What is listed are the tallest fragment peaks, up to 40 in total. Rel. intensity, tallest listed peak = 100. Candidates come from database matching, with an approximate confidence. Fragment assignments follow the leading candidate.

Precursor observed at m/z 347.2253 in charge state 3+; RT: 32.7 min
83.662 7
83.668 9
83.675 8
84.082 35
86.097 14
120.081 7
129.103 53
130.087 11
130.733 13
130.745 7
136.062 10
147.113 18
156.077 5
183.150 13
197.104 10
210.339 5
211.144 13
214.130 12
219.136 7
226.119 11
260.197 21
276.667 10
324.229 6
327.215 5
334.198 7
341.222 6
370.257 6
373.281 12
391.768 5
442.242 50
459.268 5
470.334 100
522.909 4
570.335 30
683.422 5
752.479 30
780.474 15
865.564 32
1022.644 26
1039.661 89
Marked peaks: 147.113 is y1 +K, 260.197 is y2 +L, 373.281 is y3 +I, 470.334 is y4 +P, 214.130 is b2 +GR, 327.215 is b3 +I, 442.242 is b4 +D, 570.335 is b5 +K, 334.198 is b6^2 +P, 780.474 is b7 +I, 129.103 is y1-H2O, 130.087 is y1-NH3, 197.104 is b2-NH3, 276.667 is b5-H2O^2, 752.479 is a7, 341.222 is precursor-H2O^3, 1039.661 is precursor, 183.150 is PI-CO internal, 211.144 is PI internal, 324.229 is PIL internal, 84.082 is imm K-NH3, 86.097 is imm L/I
Peptide call: GRIDKPILK
ID confidence: 0.99
Could also be: none
Chemical formula: C47H86N14O12; Precursor error: -0.9 ppm; Matched intensity: 77%; Backbone bonds with an ion: 7 of 8; Protein's organism: Homo sapiens; Residues the ladder does not order: G1-R2

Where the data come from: Species sampled: Homo sapiens. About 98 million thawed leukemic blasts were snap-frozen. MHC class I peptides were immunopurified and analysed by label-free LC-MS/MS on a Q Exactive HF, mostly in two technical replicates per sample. A protease was not used on the sample before the peptides were measured. Instrument = Q Exactive HF.